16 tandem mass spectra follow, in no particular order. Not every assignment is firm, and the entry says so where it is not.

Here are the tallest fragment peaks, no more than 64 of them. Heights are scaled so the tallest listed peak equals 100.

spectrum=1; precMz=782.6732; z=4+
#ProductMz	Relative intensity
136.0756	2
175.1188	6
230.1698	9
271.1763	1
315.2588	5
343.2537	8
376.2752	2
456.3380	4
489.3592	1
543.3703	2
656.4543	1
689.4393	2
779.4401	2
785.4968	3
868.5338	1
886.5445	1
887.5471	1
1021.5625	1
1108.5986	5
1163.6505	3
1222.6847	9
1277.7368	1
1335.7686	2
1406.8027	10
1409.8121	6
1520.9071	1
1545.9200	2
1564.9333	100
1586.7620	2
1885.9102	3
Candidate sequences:
1. K[+229.1629]LEGDASDFHEQIADLQAQIAELK[+229.1629]: unlikely, 30%
2. [+229.1629]-KLEGDASDFHEQIADLQAQIAELK[+229.1629]: unlikely, 25%
The site of the modification is ambiguous.
Fragment annotation (top candidate): cleaved tag 230.17 | y1+ 376.28 | y2+ 489.36 | y4+ 689.44 | y5-NH3+ 785.50 | b12+ 1586.76 | b15+ 1885.91

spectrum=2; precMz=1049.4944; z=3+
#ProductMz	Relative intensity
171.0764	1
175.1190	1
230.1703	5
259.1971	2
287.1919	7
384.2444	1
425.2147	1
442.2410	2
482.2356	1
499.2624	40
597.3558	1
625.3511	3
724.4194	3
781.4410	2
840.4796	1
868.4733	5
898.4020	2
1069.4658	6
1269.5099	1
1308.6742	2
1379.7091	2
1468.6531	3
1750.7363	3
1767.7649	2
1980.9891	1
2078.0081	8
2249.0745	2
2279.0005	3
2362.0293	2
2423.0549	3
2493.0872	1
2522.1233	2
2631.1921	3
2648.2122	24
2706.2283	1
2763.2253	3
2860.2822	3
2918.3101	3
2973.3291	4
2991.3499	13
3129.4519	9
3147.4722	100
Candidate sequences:
1. [+229.1629]-GPP[+15.9949]GAVGSP[+15.9949]GVNGAP[+15.9949]GEAGRDGNP[+15.9949]GNDGPP[+15.9949]GR: unlikely, 35%
Fragment annotation: int P[+15.9949]G 171.08 | y1+ 175.12 | cleaved tag 230.17 | a1+ 259.20 | b1+ 287.19 | b2+ 384.24 | y4-NH3+ 425.21 | y4+ 442.24 | y5-NH3+ 482.24 | y5+ 499.26 | a5+ 597.36 | b5+ 625.35 | b6+ 724.42 | b7+ 781.44 | a8+ 840.48 | b8+ 868.47 | y9+ 898.40 | y11+ 1069.47 | b13+ 1308.67 | b14+ 1379.71 | y15+ 1468.65 | y18-NH3+ 1750.74 | y18+ 1767.76 | b21+ 2078.01 | b23+ 2249.07 | y24+ 2279.00 | y26+ 2423.05 | y27+ 2522.12 | b27-NH3+ 2631.19 | b27+ 2648.21 | y30+ 2763.23 | y31+ 2860.28

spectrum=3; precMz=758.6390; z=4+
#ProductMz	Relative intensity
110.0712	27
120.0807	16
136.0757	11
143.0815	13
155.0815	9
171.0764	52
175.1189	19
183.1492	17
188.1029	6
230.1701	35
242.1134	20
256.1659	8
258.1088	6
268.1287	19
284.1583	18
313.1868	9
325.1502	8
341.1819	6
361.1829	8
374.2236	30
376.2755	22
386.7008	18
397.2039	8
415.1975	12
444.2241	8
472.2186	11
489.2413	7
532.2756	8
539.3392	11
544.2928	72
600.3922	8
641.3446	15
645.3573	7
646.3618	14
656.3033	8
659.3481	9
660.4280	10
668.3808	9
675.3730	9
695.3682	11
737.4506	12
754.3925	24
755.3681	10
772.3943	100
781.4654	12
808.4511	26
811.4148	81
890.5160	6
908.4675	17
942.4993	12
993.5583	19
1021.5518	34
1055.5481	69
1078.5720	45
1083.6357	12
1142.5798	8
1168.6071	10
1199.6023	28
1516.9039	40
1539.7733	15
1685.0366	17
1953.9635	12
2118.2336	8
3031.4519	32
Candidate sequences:
1. [+229.1629]-GSP[+15.9949]GPP[+15.9949]GPIGPP[+15.9949]GFP[+15.9949]GAVGSP[+15.9949]GLP[+15.9949]GLQGER: likely, 70%
Fragment annotation: immonium F 120.08 | int P[+15.9949]G-CO 143.08 | int GP 155.08 | int P[+15.9949]G 171.08 | y1+ 175.12 | cleaved tag 230.17 | int P[+15.9949]GA 242.11 | int SP[+15.9949]G 258.11 | int P[+15.9949]GP 268.13 | int P[+15.9949]GL 284.16 | int GPP[+15.9949]G 325.15 | int P[+15.9949]GAV 341.18 | y3+ 361.18 | b2+ 374.22 | y7++ 386.70 | int PP[+15.9949]GF 415.20 | y4-NH3+ 472.22 | y4+ 489.24 | b4+ 544.29 | b5+ 641.34 | y6+ 659.35 | b6+ 754.39 | y7-NH3+ 755.37 | y7+ 772.39 | b7+ 811.41 | b8+ 908.47 | y9+ 942.50 | a9+ 993.56 | b9+ 1021.55 | y10+ 1055.55 | b10+ 1078.57 | y11+ 1142.58 | y12+ 1199.60 | y16+ 1539.77 | y20+ 1953.96

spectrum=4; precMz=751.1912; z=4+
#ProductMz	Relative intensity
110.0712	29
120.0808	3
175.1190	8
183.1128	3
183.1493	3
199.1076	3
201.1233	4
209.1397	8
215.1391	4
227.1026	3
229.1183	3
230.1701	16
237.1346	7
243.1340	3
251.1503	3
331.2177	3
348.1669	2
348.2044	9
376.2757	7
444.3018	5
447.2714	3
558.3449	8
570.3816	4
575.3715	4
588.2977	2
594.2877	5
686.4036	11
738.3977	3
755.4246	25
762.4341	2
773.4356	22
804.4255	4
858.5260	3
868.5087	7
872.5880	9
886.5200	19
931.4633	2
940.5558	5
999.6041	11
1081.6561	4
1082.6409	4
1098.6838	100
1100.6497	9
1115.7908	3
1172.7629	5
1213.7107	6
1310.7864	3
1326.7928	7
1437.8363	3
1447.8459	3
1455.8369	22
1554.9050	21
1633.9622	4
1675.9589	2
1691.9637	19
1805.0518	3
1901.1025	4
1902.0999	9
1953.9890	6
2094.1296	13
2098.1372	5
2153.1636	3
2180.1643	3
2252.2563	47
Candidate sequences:
1. [+229.1629]-TINQSLLTPLHVEIDPEIQK[+229.1629]VR: confident, 99%
Modified residues: a TMT 6/10/11-plex tag on the N-terminus and a TMT 6/10/11-plex tag on K20; Formula: C129[13C]8H231N33[15N]2O39; Matched intensity: 76%; Stretches of unproven order: P16-E17, I18-V21
Fragment annotation: immonium H 110.07 | y1+ 175.12 | int SL-H2O 183.11 | int TP 199.11 | int SL 201.12 | int HV-CO 209.14 | int LT 215.14 | int PE 227.10 | int VE 229.12 | cleaved tag 230.17 | int HV 237.13 | int EI 243.13 | int LH 251.15 | b1+ 331.22 | int PLH 348.20 | b2+ 444.30 | int PLHV 447.27 | b3+ 558.34 | b4+ 686.40 | b5-H2O+ 755.42 | b5+ 773.44 | a6+ 858.53 | b6-H2O+ 868.51 | y5+ 872.59 | b6+ 886.52 | b7+ 999.60 | y7-NH3+ 1081.66 | b8-H2O+ 1082.64 | y7+ 1098.68 | b8+ 1100.65 | y8+ 1213.71 | b10+ 1310.79 | y9+ 1326.79 | y10-H2O+ 1437.84 | b11+ 1447.85 | y10+ 1455.84 | y11+ 1554.91 | b13+ 1675.96 | y12+ 1691.96 | y13+ 1805.05 | y14+ 1902.10

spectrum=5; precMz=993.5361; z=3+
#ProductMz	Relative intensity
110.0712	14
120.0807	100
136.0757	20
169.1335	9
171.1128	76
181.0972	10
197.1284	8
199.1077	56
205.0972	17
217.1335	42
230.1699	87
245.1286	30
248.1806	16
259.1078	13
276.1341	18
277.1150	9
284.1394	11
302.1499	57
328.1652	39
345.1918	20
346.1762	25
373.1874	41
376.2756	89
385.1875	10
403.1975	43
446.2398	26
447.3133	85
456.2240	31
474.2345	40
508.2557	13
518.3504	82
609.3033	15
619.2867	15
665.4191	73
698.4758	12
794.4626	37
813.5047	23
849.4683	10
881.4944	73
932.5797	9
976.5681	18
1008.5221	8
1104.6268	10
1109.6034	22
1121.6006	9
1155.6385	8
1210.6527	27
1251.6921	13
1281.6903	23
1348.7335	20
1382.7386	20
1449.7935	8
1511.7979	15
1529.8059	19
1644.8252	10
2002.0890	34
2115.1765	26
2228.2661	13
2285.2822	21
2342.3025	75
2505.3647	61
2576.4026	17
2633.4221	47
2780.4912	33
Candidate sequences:
1. TPFGAYGGLLK[+229.1629]DFTATDLSEFAAK[+229.1629]: confident, 99%
Modified residues: a TMT 6/10/11-plex tag on K11 and a TMT 6/10/11-plex tag on K24; Formula: C133[13C]8H214N28[15N]2O40; Matched intensity: 87%; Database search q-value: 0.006; Stretches of unproven order: T1-P2, D17-L18
Fragment annotation: immonium F 120.08 | immonium Y 136.08 | a2+ 171.11 | b2-H2O+ 181.10 | b2+ 199.11 | int FG 205.10 | int PF-CO 217.13 | cleaved tag 230.17 | int PF 245.13 | int FGA 276.13 | int PFG 302.15 | b3-H2O+ 328.17 | b3+ 346.18 | int PFGA 373.19 | y1+ 376.28 | b4-H2O+ 385.19 | b4+ 403.20 | a5+ 446.24 | y2+ 447.31 | b5-H2O+ 456.22 | b5+ 474.23 | y3+ 518.35 | b6-H2O+ 619.29 | y4+ 665.42 | y5+ 794.46 | y6+ 881.49 | y7-H2O+ 976.57 | y8+ 1109.60 | y9+ 1210.65 | y10+ 1281.69 | y11+ 1382.74 | b12+ 1449.79 | y12-H2O+ 1511.80 | y12+ 1529.81 | y13+ 1644.83 | y14+ 2002.09 | y15+ 2115.18 | y16+ 2228.27 | y17+ 2285.28 | y18+ 2342.30 | y19+ 2505.36 | y20+ 2576.40 | y21+ 2633.42 | y22+ 2780.49

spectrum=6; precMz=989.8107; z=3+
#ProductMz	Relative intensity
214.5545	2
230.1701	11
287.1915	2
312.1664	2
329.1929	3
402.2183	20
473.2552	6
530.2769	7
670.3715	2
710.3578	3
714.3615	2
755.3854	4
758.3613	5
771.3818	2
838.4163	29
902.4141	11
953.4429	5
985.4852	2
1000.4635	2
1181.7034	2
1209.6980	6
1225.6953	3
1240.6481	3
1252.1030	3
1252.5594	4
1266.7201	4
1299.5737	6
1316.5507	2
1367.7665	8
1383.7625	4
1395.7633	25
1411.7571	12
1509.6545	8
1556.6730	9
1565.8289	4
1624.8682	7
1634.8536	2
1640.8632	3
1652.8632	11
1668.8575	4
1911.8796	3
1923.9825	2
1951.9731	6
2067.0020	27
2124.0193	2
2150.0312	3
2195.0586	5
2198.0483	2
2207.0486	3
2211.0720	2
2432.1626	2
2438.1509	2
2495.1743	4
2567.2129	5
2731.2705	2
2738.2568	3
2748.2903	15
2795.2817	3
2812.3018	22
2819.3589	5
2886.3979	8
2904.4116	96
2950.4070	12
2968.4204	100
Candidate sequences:
1. [+229.1629]-GDAGP[+15.9949]AGPK[+229.1629]GEP[+15.9949]GSP[+15.9949]GENGAP[+15.9949]GQMGPR: unlikely, 30%
2. [+229.1629]-GDAGP[+15.9949]AGPK[+229.1629]GEP[+15.9949]GSP[+15.9949]GENGAPGQM[+15.9949]GPR: unlikely, 5%
The site of the modification is ambiguous.
Fragment annotation (top candidate): cleaved tag 230.17 | b1+ 287.19 | y3-NH3+ 312.17 | y3+ 329.19 | b2+ 402.22 | b3+ 473.26 | b4+ 530.28 | b6+ 714.36 | y7+ 758.36 | b7+ 771.38 | y10+ 1000.46 | b9+ 1225.70 | y13+ 1299.57 | a11+ 1383.76 | b11+ 1411.76 | y16+ 1556.67 | a14+ 1640.86 | b14+ 1668.86 | y23+ 2438.15 | y24+ 2495.17

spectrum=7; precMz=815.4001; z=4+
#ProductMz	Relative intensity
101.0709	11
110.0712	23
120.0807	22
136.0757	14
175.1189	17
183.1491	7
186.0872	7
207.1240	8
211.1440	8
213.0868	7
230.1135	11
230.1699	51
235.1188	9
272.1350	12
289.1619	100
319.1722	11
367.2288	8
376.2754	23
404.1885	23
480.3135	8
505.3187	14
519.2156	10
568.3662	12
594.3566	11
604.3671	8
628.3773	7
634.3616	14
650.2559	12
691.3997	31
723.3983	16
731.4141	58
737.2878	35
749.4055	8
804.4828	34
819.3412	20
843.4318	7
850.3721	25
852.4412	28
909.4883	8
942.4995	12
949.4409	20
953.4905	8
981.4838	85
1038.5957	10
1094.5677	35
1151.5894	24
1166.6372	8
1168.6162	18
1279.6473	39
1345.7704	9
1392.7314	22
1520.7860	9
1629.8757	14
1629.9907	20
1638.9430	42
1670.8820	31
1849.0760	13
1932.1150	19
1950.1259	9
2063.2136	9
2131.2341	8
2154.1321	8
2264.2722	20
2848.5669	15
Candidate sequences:
1. [+229.1629]-HLNEEELGQLQTQASDTSVVLSMDN[+0.9840]NR: confident, 99%
Modified residues: a TMT 6/10/11-plex tag on the N-terminus and deamidation on N25; Formula: C131[13C]4H221N38[15N]O52S; Matched intensity: 52%; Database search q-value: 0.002; Stretches of unproven order: T12-V19
Fragment annotation: immonium Q 101.07 | immonium H 110.07 | y1+ 175.12 | int GQ 186.09 | int QT 230.11 | cleaved tag 230.17 | y2-NH3+ 272.14 | y2+ 289.16 | b1+ 367.23 | y3+ 404.19 | b2+ 480.31 | y4+ 519.22 | b3+ 594.36 | y5+ 650.26 | b4+ 723.40 | y6+ 737.29 | y7+ 850.37 | b5+ 852.44 | y8+ 949.44 | a6+ 953.49 | b6+ 981.48 | b7+ 1094.57 | b8+ 1151.59 | b9+ 1279.65 | b10+ 1392.73 | b11+ 1520.79

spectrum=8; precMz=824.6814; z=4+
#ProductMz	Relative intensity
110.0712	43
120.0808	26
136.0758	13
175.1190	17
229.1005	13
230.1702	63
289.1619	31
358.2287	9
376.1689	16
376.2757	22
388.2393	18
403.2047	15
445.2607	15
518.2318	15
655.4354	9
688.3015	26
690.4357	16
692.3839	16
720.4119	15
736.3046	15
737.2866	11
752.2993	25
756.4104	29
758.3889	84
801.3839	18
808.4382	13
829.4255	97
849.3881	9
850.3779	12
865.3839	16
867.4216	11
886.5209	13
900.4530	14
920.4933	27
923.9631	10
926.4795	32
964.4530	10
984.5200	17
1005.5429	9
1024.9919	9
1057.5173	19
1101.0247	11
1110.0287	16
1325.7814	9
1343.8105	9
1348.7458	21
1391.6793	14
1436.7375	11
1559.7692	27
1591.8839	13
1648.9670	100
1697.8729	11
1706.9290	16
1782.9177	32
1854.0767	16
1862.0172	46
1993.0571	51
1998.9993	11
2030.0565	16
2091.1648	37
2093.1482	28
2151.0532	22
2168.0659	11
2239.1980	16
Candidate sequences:
1. [+229.1629]-SAPSADAPMFVMGVNHEK[+229.1629]YDNSLK[+229.1629]: probable, 90%
Modified residues: a TMT 6/10/11-plex tag on the N-terminus, a TMT 6/10/11-plex tag on K18 and a TMT 6/10/11-plex tag on K24; Formula: C137[13C]12H234N33[15N]3O43S2; Matched intensity: 41%; Stretches of unproven order: S1-A2, P3-D6, F10-V11, G13-N15, H16-E17, K18-D20, N21-L23
Fragment annotation: immonium H 110.07 | immonium F 120.08 | immonium Y 136.08 | cleaved tag 230.17 | int PMF 376.17 | y1+ 376.28 | b2+ 388.24 | y4+ 690.44 | b6+ 758.39 | b7+ 829.43 | b8+ 926.48 | b9+ 1057.52 | y7+ 1325.78 | y9+ 1591.88 | y12+ 1862.02 | y13+ 1993.06 | y15+ 2239.20

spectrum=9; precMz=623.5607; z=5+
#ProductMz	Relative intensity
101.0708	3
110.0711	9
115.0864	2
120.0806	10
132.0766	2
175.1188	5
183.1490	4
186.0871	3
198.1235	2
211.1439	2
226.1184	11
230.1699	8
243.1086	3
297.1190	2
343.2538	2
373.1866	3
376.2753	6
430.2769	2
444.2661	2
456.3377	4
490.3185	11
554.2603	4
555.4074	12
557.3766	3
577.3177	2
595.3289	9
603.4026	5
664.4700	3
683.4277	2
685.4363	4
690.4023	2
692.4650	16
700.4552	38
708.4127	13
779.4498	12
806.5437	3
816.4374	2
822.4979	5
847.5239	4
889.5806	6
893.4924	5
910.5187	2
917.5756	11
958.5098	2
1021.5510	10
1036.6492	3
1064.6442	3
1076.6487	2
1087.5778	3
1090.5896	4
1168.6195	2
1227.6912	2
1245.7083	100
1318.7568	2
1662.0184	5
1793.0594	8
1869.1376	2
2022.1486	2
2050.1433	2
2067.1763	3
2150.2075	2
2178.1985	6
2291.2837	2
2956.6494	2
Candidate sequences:
1. [+229.1629]-K[+229.1629]ALEEAGFK[+229.1629]MPC[+57.0215]QLHQVIVAR selected as M+1: probable, 90%
Modified residues: a TMT 6/10/11-plex tag on the N-terminus, a TMT 6/10/11-plex tag on K1, a TMT 6/10/11-plex tag on K9 and carbamidomethylation on C12; Formula: C131[13C]12H237N34[15N]3O35S2; Matched intensity: 18%; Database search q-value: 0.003; Stretches of unproven order: K1-K9, P11-C12, V17-A20
Fragment annotation: immonium Q 101.07 | immonium H 110.07 | immonium F 120.08 | y1+ 175.12 | cleaved tag 230.17 | y5+ 557.38 | y6+ 685.44 | y7+ 822.50 | b9+ 1662.02 | b10+ 1793.06 | a12+ 2022.15 | b12+ 2050.14 | a13+ 2150.21 | b13+ 2178.20 | b14+ 2291.28

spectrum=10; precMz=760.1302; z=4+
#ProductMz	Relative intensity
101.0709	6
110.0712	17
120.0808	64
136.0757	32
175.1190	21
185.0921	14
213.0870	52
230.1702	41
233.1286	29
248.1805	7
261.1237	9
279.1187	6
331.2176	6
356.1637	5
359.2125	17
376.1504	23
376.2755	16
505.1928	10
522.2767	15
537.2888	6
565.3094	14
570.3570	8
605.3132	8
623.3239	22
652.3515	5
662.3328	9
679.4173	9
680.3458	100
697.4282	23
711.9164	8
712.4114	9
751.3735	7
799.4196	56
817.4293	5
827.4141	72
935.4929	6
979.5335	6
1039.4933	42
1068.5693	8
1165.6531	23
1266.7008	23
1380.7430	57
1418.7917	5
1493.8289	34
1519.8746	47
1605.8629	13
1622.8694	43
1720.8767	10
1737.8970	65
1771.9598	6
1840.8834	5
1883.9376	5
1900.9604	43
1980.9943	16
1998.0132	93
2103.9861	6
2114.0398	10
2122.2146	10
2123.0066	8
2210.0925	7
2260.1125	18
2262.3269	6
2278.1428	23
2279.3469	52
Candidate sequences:
1. [+229.1629]-EYTGFPDPYDELNTGK[+229.1629]GEGVAYR selected as M+1: confident, 99%
Modified residues: a TMT 6/10/11-plex tag on the N-terminus and a TMT 6/10/11-plex tag on K16; Formula: C131[13C]8H204N30[15N]2O44; Matched intensity: 75%; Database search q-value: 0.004; Stretches of unproven order: P6-D7, G15-K16, G17-E18, G19-Y22
Fragment annotation: immonium F 120.08 | immonium Y 136.08 | y1+ 175.12 | int PD-CO 185.09 | int PD 213.09 | cleaved tag 230.17 | int PY-CO 233.13 | int PY 261.12 | a1+ 331.22 | b1+ 359.21 | int DPY 376.15 | int PYDE 505.19 | b2+ 522.28 | y5+ 565.31 | b3-H2O+ 605.31 | b3+ 623.32 | a4+ 652.35 | b4-H2O+ 662.33 | b4+ 680.35 | y7+ 751.37 | a5+ 799.42 | b5+ 827.41 | b7+ 1039.49 | y9+ 1165.65 | y10+ 1266.70 | y11+ 1380.74 | y12+ 1493.83 | y13+ 1622.87 | y14-NH3+ 1720.88 | y14+ 1737.90 | y15-NH3+ 1883.94 | y15+ 1900.96 | y16-NH3+ 1980.99 | y16+ 1998.01 | y18+ 2210.09

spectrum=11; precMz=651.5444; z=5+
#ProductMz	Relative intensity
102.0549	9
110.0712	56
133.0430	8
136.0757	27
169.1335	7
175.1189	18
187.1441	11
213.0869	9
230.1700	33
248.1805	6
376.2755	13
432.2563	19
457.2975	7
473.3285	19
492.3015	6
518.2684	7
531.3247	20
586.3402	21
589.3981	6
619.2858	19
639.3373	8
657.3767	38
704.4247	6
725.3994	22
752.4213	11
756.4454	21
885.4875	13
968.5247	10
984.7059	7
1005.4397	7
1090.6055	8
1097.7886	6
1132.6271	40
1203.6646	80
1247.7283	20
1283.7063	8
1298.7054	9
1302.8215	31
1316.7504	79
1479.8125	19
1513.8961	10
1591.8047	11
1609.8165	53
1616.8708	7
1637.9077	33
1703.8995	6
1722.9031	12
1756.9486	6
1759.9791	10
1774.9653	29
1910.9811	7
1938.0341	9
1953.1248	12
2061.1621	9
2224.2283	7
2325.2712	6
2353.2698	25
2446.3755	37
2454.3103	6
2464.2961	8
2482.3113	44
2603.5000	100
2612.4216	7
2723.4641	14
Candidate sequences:
1. [+229.1629]-NLEAVETLGSTSVIC[+57.0215]SDK[+229.1629]TGTLTQNR selected as M+1: probable, 90%
Modified residues: a TMT 6/10/11-plex tag on the N-terminus, carbamidomethylation on C15 and a TMT 6/10/11-plex tag on K18; Formula: C130[13C]8H236N36[15N]2O49S; Matched intensity: 25%; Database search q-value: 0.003; Stretches of unproven order: N1-L2, T7-V13, S16-D17, K18-T19, G20-L22, T23-N25
Fragment annotation: immonium E 102.05 | immonium C(cam) 133.04 | y1+ 175.12 | cleaved tag 230.17 | b2+ 457.30 | y4+ 518.27 | b3+ 586.34 | b4+ 657.38 | y11++ 725.40 | b5+ 756.45 | b6+ 885.49 | b7-H2O+ 968.52 | y9+ 1247.73 | y12-H2O+ 1591.80 | y12+ 1609.82 | y13+ 1722.90 | b19+ 2464.30

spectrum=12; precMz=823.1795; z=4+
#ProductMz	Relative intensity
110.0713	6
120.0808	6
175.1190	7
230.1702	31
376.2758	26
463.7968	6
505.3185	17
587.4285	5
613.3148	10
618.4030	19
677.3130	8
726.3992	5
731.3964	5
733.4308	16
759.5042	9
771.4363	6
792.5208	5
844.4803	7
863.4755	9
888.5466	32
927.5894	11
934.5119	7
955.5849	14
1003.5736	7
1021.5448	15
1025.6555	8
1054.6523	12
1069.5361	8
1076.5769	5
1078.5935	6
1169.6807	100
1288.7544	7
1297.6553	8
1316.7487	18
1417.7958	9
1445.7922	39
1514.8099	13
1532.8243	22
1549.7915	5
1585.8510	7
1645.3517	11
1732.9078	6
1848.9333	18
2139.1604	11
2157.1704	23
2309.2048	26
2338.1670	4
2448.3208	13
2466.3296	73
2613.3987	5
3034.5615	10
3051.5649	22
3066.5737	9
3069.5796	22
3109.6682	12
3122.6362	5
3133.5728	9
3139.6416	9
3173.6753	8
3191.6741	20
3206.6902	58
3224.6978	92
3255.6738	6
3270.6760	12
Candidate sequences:
1. [+229.1629]-YFTQQEISDAIDRMSLIN[+0.9840]EGTLTGK[+229.1629]: unlikely, 35%
2. [+229.1629]-YFTQ[+0.9840]QEISDAIDRMSLINEGTLTGK[+229.1629]: unlikely, 5%
3. [+229.1629]-YFTQQ[+0.9840]EISDAIDRMSLINEGTLTGK[+229.1629]: unlikely, 5%
4. [+229.1629]-M[+15.9949]GPPLHTVVGWLQQLQAAHSEEEEK[+229.1629] selected as M+1: unlikely, 5%
Fragment annotation (top candidate): immonium F 120.08 | cleaved tag 230.17 | y1+ 376.28 | prec++ 1645.35 | b18-H2O+ 2338.17

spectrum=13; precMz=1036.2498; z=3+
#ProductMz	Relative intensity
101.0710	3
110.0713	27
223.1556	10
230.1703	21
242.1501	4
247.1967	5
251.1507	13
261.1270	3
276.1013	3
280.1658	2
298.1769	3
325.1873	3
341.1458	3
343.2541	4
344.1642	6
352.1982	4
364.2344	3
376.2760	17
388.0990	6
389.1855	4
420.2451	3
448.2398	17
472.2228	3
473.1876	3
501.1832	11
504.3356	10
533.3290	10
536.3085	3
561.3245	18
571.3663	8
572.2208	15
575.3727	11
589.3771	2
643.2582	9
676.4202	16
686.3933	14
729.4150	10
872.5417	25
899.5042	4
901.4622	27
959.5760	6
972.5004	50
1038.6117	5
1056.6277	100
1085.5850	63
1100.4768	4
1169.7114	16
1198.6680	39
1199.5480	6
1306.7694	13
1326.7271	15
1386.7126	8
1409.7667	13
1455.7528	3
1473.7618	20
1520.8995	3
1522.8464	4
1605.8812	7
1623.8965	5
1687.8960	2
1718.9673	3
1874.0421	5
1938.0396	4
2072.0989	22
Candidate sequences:
1. [+229.1629]-W[+31.9898]LPAGDALLQM[+15.9949]ITIHLPSPVTAQK[+229.1629]: probable, 90%
Modified residues: a TMT 6/10/11-plex tag on the N-terminus, dioxidation on W1, oxidation on M11 and a TMT 6/10/11-plex tag on K24; Formula: C136[13C]8H234N32[15N]2O39S; Matched intensity: 81%; Stretches of unproven order: P3-A4, G5-D6, P19-V20
Fragment annotation: immonium Q 101.07 | immonium H 110.07 | int IH-CO 223.16 | cleaved tag 230.17 | int LQ 242.15 | int IH 251.15 | int M[+15.9949]I 261.13 | int QM[+15.9949] 276.10 | int LPS-H2O 280.17 | int LPS 298.18 | int PAGD 341.15 | int TIH 352.20 | int IHL 364.23 | y1+ 376.28 | int LQM[+15.9949] 389.19 | a1+ 420.25 | b1+ 448.24 | y2+ 504.34 | a2+ 533.33 | b2+ 561.32 | y3+ 575.37 | y4+ 676.42 | b4+ 729.42 | y6+ 872.54 | b6+ 901.46 | y7+ 959.58 | b7+ 972.50 | y8-H2O+ 1038.61 | y8+ 1056.63 | b8+ 1085.59 | y9+ 1169.71 | b9+ 1198.67 | y10+ 1306.77 | b10+ 1326.73 | b11-CH4SO+ 1409.77 | b11-H2O+ 1455.75 | b11+ 1473.76 | y12+ 1520.90 | b12-CH4SO+ 1522.85 | b13-CH4SO+ 1623.90 | b13+ 1687.90 | b15-CH4SO+ 1874.04 | b15+ 1938.04

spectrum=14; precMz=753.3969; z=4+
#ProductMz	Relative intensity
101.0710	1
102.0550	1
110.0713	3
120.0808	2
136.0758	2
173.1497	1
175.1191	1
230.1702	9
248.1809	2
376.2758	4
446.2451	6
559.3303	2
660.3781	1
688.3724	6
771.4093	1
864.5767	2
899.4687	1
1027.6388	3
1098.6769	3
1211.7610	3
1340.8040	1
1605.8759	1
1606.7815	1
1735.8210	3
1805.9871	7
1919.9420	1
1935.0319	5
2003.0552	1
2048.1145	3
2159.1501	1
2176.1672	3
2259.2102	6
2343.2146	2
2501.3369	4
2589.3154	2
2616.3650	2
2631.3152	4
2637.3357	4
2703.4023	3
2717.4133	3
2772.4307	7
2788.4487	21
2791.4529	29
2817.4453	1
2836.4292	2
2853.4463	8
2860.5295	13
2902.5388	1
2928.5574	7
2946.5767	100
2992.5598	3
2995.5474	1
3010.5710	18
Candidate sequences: no reliable match

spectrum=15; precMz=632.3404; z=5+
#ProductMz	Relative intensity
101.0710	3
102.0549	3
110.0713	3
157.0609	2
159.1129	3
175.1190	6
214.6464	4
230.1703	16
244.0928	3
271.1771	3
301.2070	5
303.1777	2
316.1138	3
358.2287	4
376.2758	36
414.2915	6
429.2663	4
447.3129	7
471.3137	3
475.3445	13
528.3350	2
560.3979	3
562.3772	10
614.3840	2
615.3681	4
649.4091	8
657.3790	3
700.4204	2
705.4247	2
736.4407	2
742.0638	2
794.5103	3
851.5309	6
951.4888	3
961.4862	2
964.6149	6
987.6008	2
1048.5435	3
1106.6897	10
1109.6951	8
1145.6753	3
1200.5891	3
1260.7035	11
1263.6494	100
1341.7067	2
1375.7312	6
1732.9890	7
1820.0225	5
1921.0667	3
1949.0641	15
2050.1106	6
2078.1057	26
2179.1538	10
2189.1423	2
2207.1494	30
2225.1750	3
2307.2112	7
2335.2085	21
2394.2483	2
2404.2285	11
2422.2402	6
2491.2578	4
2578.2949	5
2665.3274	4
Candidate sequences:
1. [+229.1629]-QAVEMK[+229.1629]N[+0.9840]DK[+229.1629]SEEEQSSSSVK[+229.1629]: confident, 98%
Modified residues: a TMT 6/10/11-plex tag on the N-terminus, a TMT 6/10/11-plex tag on K6, deamidation on N7, a TMT 6/10/11-plex tag on K9 and a TMT 6/10/11-plex tag on K20; Formula: C121[13C]16H229N29[15N]4O48S; Matched intensity: 57%; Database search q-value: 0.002; Stretches of unproven order: M5-K6
Fragment annotation: immonium Q 101.07 | immonium E 102.05 | cleaved tag 230.17 | b1+ 358.23 | y1+ 376.28 | b2+ 429.27 | y2+ 475.34 | b3+ 528.34 | y3+ 562.38 | y4+ 649.41 | b4+ 657.38 | y5+ 736.44 | b6+ 1145.68 | b7+ 1260.70 | b8+ 1375.73 | b9+ 1732.99 | b10+ 1820.02 | a11+ 1921.07 | b11+ 1949.06 | a12+ 2050.11 | b12+ 2078.11 | a13+ 2179.15 | b13-H2O+ 2189.14 | b13+ 2207.15 | a14+ 2307.21 | b14+ 2335.21 | a15+ 2394.25 | b15-H2O+ 2404.23 | b15+ 2422.24 | b16-H2O+ 2491.26 | b17-H2O+ 2578.29 | b18-H2O+ 2665.33

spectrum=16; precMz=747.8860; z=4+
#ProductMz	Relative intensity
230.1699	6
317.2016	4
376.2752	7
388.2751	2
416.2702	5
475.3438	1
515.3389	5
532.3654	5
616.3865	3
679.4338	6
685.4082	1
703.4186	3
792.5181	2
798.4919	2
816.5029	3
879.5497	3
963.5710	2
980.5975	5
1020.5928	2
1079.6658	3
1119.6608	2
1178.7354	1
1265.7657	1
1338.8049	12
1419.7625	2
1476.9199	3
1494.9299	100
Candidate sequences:
1. EDAQVAAEILEIADTPSGDK[+229.1629]TSLETR: possible, 60%
Fragment annotation: cleaved tag 230.17 | y11+ 1419.76

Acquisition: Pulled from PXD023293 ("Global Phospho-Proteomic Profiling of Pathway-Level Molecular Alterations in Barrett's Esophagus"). The sample was obtained from Homo sapiens. Protein cleavage by trypsin. Analysis was carried out on Q Exactive HF-X. Fragment peaks have been charge-reduced to 1+ wherever their charge could be determined.